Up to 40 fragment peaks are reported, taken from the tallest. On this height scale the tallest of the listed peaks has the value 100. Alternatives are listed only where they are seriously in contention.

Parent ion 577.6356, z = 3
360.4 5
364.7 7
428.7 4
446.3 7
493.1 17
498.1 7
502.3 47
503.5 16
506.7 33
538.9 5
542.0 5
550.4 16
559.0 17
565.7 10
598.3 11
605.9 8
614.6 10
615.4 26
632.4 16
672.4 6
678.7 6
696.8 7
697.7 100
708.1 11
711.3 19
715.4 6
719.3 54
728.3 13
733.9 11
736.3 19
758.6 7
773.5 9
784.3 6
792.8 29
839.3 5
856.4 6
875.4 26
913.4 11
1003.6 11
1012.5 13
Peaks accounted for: 446.3: y3 +WIK, 632.4: y5 +EG, 719.3: y6 +S, 875.4: y8 +GV, 1003.6: y9 +Q, 559.0: y10++ +I, 672.4: y12++ +NL, 708.1: y13++ +A, 773.5: y14++ +M, 728.3: b7, 856.4: b8 +Q, 428.7: b8++, 913.4: b9 +G, 1012.5: b10 +V, 506.7: b10++, 736.3: b14++, 792.8: b15++ +I, 598.3: b6-NH3, 711.3: b7-NH3, 605.9: b12-H2O++, 502.3: y9++ or b5
First choice: ANMANLIQGVSEGWIK
Assignment confidence: 99%
Modified residues: none; Explained intensity: 58%; Backbone bonds with an ion: 12 of 15; Observed mass: 1729.885 Da

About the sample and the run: Organisms in this study: Bathymodiolus thermophilus and Bathymodiolus azoricus. Recorded for this sample: material: gill tissue. Protease: trypsin. Fragment masses are of low resolution, good to about 0.5 m/z.